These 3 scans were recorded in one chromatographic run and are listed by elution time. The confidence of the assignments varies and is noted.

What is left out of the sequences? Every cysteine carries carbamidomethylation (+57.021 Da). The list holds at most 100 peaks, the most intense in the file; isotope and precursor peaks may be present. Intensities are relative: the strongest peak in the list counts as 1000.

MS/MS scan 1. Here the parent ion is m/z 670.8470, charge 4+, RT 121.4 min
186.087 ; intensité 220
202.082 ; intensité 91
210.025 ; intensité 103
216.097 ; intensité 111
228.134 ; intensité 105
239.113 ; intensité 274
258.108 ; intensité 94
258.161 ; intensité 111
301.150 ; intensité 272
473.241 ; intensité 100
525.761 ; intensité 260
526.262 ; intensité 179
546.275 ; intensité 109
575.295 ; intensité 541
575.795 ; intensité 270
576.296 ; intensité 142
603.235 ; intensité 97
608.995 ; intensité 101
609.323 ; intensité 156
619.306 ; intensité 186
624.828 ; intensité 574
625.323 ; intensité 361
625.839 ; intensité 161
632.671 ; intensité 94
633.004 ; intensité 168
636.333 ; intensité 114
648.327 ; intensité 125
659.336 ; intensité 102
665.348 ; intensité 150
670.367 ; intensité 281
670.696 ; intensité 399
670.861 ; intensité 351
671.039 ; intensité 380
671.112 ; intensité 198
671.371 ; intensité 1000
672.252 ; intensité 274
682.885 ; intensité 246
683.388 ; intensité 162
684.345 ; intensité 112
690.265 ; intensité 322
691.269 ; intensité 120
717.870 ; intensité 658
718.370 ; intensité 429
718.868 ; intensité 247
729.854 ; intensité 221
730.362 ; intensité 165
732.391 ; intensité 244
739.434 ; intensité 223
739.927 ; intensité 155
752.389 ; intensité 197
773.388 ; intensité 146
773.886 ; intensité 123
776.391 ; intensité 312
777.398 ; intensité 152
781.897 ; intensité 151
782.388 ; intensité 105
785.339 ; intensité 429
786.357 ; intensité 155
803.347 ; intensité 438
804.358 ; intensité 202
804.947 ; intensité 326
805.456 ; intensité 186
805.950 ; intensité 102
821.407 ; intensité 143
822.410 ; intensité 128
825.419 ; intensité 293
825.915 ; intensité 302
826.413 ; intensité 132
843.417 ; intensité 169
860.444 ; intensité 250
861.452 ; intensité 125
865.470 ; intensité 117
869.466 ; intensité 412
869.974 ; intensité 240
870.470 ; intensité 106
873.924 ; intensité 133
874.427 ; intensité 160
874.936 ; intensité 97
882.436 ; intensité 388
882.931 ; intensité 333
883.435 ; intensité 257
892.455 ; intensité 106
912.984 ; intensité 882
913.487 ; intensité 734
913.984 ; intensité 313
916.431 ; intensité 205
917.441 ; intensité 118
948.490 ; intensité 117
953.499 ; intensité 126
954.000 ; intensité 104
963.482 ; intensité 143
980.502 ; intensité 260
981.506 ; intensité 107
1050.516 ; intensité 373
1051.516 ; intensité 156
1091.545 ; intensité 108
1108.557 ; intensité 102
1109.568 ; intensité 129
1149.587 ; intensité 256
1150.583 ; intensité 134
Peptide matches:
#1 YAKDALNLAQMQEQTLQLEQQSK isolated at M+2 | possible, 55%
Fragment assignments:
619.306: y5
732.391: y6
860.444: y7
776.391: b7
473.241: y4-NH3
301.150: y5-H2O 2+
843.417: y7-NH3
729.854: b13-H2O 2+
730.362: b13-H2O 2+ isotope
777.398: b7 isotope
861.452: y7 isotope

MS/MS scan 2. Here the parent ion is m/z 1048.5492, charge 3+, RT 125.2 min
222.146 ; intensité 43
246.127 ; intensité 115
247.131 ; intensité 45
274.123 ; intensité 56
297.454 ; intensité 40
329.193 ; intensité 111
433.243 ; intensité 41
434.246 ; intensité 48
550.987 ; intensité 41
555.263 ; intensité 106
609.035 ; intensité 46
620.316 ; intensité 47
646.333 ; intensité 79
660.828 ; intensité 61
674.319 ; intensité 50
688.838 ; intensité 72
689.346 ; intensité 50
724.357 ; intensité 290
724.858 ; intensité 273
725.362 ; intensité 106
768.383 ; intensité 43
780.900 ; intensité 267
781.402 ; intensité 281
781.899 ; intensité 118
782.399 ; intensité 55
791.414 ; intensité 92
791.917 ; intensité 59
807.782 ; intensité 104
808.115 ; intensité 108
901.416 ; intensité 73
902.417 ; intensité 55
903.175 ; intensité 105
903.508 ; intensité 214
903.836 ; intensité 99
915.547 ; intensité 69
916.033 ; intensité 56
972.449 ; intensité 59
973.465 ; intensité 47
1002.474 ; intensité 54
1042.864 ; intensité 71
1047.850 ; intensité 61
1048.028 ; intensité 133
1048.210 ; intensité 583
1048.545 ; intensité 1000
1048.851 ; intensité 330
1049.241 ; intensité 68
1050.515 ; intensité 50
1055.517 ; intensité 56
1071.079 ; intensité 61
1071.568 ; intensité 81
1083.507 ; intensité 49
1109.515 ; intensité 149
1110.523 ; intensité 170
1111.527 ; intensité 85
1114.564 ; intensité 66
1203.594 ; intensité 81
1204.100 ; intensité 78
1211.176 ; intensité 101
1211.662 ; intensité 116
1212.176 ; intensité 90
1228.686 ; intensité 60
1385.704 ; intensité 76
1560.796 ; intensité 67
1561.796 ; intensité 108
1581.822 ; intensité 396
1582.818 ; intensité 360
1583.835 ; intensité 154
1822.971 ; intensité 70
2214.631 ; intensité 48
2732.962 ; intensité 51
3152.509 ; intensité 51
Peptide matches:
#1 MAVAAREGDAHPLGALPVGTLINNVESEPGR isolated at M+2 | probable, 90%
Intensity explained: 43%; Residues whose order the peaks leave open: M1-D9, P12-L13, P17-V18, G19-I22, N23-V25, E26-E28, P29-R31
Fragment assignments:
329.193: y3
674.319: y6
1385.704: y13
1581.822: y15
791.414: y15 2+
1822.971: y18
901.416: b9
972.449: b10
1109.515: b11
555.263: b11 2+
688.838: b14 2+
724.357: b15 2+
1560.796: b16
780.900: b16 2+
1071.079: b22 2+
768.383: b8-H2O
689.346: b14 2+ isotope
724.858: b15 2+ isotope
725.362: b15 2+ 2nd isotope
781.402: b16 2+ isotope
781.899: b16 2+ 2nd isotope
782.399: b16 2+ 3rd isotope
791.917: y15 2+ isotope
902.417: b9 isotope
1110.523: b11 isotope
1111.527: b11 2nd isotope
1561.796: b16 isotope
1582.818: y15 isotope

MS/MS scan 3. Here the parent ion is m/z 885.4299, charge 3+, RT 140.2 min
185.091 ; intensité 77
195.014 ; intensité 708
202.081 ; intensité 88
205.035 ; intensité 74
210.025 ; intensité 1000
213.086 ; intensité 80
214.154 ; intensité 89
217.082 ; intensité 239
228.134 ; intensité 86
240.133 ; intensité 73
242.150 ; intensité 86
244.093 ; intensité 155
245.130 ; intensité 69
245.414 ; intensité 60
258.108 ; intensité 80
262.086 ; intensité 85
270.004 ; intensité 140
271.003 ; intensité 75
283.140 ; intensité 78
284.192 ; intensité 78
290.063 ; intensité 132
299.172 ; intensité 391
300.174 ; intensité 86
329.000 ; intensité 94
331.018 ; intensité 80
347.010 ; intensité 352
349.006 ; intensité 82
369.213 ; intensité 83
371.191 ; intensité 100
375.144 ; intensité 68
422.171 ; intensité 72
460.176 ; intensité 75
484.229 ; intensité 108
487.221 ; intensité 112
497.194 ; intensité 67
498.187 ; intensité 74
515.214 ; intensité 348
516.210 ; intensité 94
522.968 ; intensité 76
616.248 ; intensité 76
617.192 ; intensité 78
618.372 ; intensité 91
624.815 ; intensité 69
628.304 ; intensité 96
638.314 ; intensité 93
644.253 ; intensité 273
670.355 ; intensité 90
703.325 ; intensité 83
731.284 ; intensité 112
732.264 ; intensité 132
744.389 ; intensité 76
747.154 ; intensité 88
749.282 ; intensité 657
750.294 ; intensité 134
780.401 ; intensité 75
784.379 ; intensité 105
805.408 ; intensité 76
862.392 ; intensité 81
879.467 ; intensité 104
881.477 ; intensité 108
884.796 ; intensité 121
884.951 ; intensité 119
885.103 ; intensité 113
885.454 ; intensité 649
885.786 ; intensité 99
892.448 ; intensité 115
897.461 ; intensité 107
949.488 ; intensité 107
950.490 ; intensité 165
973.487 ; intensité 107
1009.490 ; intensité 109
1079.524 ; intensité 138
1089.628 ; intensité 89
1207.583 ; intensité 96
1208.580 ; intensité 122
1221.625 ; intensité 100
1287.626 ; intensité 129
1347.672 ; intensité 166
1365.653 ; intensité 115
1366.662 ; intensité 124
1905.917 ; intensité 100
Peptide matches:
#1 AVQLENELENFTKQFLPSSNEES isolated at M+1 | probable, 90%
Intensity explained: 29%; Residues whose order the peaks leave open: A1-Q3, L4-E7, E9-F11, T12-F15, P17-S23
Fragment assignments:
749.282: y7
862.392: y8
1366.662: y12
299.172: b3
784.379: b7
897.461: b8
1287.626: b11
217.082: y2-H2O
460.176: y4-H2O
731.284: y7-H2O
732.264: y7-NH3
638.314: b6-NH3
879.467: b8-H2O
1009.490: b9-NH3
1079.524: b19-H2O 2+
371.191: int QLE
515.214: int PSSNE
644.253: int PSSNEE
300.174: b3 isotope

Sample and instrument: Organisms in this study: Homo sapiens and Mus musculus. Protein digestion was performed with trypsin. Measurements were performed with Q Exactive as the instrument.